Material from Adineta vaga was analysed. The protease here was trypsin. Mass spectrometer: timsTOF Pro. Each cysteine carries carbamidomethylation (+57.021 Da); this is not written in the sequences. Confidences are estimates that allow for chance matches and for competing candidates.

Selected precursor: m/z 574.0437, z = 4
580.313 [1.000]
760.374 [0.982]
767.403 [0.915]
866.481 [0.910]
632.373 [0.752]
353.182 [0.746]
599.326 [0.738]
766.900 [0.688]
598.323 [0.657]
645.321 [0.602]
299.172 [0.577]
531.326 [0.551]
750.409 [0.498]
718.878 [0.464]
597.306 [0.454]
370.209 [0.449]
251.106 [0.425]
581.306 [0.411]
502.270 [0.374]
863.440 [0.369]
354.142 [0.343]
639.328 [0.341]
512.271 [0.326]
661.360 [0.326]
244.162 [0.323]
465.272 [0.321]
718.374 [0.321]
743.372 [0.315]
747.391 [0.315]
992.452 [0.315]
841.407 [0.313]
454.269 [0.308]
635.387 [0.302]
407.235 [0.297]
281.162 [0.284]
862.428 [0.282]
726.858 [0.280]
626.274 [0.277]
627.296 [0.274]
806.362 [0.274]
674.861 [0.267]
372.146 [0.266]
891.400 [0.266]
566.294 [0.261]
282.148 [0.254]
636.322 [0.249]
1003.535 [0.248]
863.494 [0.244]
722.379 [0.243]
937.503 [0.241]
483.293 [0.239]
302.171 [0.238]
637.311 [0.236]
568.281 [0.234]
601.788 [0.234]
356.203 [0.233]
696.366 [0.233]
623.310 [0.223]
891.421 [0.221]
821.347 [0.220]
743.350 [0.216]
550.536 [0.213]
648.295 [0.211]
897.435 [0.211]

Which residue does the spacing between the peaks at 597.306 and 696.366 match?
The gap comes to 99.060. The residue that fits is valine (V), residue mass 99.068.

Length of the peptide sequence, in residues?
Length: 21 residues.

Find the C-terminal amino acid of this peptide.
Lysine, K.

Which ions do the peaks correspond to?
244.162: y2+ +PK; 597.306: y5+ +THD; 696.366: y6+ +V; 866.481: y8+ +GI; 1003.535: y9+ +H; 502.270: y9++; 674.861: y12++ +LTM; 718.374: y13++ +S; 766.900: y14++ +P; 722.379: y20+++; 299.172: b3+ +QGI; 370.209: b4+ +A; 483.293: b5+ +I; 598.323: b6+ +D; 897.435: y16-NH3++; 281.162: b3-H2O+; 282.148: b3-NH3+; 353.182: b4-NH3+; 580.313: b6-H2O+; 743.372: b7-H2O+; 841.407: b8-NH3+; 302.171: SLT internal; 354.142: THD internal; 718.878: y13++ isotope; 767.403: y14++ isotope

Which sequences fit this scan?
QGIAIDYPSLTMHGIVTHDPK, 0.99

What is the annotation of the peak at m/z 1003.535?
The peak at m/z 1003.535 comes from y9+, that is, the last 9 residues (HGIVTHDPK), charge 1+.

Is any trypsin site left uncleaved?
Zero.

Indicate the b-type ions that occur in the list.
b3, b4, b5 and b6.

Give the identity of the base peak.
m/z 580.313 represents b6-H2O+, namely the first 6 residues (QGIAID), charge 1+ after loss of water.